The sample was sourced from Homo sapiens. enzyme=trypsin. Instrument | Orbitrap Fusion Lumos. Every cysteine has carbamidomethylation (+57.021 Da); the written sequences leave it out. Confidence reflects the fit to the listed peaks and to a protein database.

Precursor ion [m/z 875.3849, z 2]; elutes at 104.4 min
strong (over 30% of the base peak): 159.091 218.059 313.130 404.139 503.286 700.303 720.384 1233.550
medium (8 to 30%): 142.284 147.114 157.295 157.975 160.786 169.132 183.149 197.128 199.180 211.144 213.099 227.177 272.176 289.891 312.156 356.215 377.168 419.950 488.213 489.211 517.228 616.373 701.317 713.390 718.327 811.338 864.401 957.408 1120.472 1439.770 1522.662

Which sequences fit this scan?
1) GCWILYEQPNFEGH (99%)

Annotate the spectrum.
159.091 -> imm(W) | 199.180 -> int(IL-CO) | 213.099 -> y2 | 218.059 -> b2 | 227.177 -> int(IL) | 404.139 -> b3 | 488.213 -> int(PNFE) | 489.211 -> y4 | 517.228 -> b4 | 700.303 -> y6 | 811.338 -> y7-NH3 | 957.408 -> y8 | 1120.472 -> y9 | 1233.550 -> y10